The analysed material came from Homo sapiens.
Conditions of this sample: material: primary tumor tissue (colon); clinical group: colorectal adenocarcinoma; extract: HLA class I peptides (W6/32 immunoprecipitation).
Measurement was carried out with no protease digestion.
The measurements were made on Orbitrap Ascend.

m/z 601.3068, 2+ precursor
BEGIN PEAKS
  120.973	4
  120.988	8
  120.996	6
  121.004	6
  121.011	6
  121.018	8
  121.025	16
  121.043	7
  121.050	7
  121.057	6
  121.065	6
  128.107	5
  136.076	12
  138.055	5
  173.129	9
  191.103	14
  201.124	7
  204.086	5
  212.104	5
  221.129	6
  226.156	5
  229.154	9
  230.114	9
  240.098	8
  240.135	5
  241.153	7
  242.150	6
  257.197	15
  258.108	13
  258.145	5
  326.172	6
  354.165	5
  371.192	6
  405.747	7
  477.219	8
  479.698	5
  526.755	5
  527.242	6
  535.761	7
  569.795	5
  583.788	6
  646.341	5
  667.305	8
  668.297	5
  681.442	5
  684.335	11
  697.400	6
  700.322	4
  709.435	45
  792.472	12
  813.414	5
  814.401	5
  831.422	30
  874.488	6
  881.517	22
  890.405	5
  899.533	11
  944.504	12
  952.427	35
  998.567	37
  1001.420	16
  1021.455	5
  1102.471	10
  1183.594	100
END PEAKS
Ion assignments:
646.34  y5
831.42  y7 +GQ
944.50  y8 +I
258.11  b2 +QE
371.19  b3 +I
813.41  b7
535.76  b9²⁺ +EQ
242.15  y2-H2O
814.40  y7-NH3
240.10  b2-H2O
354.17  b3-NH3
667.31  b6-H2O
526.76  b9-H2O²⁺
527.24  b9-NH3²⁺
230.11  a2
Sequences that fit:
* QEIGQEKEQL 0.99
PTMs: none | Monoisotopic mass: 1200.5986 Da | Protein's organism: Homo sapiens | Measured neutral mass: 1200.599 Da | Order taken from the database: Q1-E2, G4-Q5, E6-K7, E8-Q9